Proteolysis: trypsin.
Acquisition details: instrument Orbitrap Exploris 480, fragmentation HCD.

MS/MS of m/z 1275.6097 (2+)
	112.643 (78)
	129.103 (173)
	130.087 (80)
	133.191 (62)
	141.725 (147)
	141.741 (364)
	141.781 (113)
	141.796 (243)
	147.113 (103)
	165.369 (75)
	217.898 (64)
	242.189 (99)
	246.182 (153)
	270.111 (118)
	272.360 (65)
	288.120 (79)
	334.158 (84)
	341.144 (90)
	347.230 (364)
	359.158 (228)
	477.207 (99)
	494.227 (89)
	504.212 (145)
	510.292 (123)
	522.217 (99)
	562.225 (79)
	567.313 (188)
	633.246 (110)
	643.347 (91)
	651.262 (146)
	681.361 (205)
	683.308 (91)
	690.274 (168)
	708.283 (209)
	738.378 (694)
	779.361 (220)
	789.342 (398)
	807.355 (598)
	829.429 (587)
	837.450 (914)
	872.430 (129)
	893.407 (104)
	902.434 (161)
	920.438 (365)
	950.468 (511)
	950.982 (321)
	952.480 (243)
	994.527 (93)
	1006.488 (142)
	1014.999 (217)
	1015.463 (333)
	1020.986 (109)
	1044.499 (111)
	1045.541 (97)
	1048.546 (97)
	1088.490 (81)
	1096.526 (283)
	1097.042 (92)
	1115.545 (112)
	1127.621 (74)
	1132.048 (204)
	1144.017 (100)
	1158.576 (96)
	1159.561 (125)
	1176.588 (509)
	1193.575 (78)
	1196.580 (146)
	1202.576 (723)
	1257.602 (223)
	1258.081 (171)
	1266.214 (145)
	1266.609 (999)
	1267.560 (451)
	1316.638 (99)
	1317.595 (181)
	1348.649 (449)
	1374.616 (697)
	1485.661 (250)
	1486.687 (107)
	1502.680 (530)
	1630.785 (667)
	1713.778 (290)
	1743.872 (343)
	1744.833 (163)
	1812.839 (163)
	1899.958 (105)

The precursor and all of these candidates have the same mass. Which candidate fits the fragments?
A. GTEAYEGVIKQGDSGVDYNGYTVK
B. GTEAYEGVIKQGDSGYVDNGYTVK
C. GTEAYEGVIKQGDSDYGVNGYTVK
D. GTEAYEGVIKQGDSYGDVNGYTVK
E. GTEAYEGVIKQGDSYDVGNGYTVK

E fits best. b and y ion matches: 30 for A, 30 for B, 32 for C, 31 for D and 35 for E.

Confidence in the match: 99%
Matched peaks:
- 129.103: y1-18
- 130.087: y1-17
- 147.113: y1
- 242.189: internal IK
- 246.182: y2
- 270.111: b3-18
- 288.120: b3
- 341.144: b4-18
- 347.230: y3
- 359.158: b4
- 494.227: a5
- 504.212: b5-18
- 510.292: y4
- 522.217: b5
- 567.313: y5
- 633.246: b6-18
- 651.262: b6
- 681.361: y6
- 690.274: b7-18
- 708.283: b7
- 738.378: y7
- 779.361: a8
- 789.342: b8-18
- 807.355: b8
- 837.450: y8
- 872.430: y16^2
- 902.434: b9-18
- 920.438: b9
- 950.468: y18^2
- 952.480: y9
- 1006.488: y19-17^2
- 1014.999: y19^2
- 1048.546: b10
- 1096.526: y20^2
- 1115.545: y10
- 1132.048: y21^2
- 1144.017: b22-18^2
- 1158.576: b11-18
- 1159.561: b11-17
- 1176.588: b11
- 1196.580: y22^2
- 1202.576: y11
- 1266.609: precursor-18^2
- 1317.595: y12
- 1348.649: b13
- 1374.616: y13
- 1485.661: y14-17
- 1502.680: y14
- 1630.785: y15
- 1713.778: b16
- 1743.872: y16
- 1812.839: b17
- 1899.958: y18